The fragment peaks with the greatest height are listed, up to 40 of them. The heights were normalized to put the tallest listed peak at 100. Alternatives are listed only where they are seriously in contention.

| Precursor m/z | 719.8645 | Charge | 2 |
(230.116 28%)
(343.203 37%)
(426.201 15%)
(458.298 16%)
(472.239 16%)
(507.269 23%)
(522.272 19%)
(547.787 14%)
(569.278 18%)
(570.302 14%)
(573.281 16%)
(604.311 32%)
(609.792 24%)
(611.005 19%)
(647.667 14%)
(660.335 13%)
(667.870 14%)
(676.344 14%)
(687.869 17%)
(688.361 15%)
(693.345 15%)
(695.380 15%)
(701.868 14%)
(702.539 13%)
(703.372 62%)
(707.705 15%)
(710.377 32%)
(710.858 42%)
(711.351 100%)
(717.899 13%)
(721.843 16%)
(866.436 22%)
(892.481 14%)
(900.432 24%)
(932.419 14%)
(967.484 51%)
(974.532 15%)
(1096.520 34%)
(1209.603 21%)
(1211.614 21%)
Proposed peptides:
  TQLETYVSNLDR [99%]
Formula: C61H99N17O23; Theoretical neutral mass: 1437.7100 Da; Error: +3.1 ppm; Intensity explained: 51%; Bond coverage: 6 of 11; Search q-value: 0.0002; Organism: Bos taurus; Measured neutral mass: 1437.714 Da; Order not fixed by the main ion series: T1-Q2, S8-R12
Peak annotations: parent-NH3²⁺ 711.351; y6 703.372; y8 967.484; parent-H2O²⁺ 710.858; b3 343.203; y9 1096.520; y5 604.311; b2 230.116; y7 866.436; y10 1209.603; b4 472.239; b5 573.281; y11-H2O²⁺ 660.335

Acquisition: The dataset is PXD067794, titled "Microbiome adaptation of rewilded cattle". Species: Bos taurus. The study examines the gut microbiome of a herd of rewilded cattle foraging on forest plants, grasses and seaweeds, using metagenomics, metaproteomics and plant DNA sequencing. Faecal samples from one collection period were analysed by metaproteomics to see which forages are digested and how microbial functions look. Conditions of this sample: material: feces; setting: rewilded free-ranging herd, forest and coastal foraging; extract: microbial cell protein, in-gel tryptic digest. Peptides were produced with trypsin as the protease. Analysis was carried out on timsTOF Pro.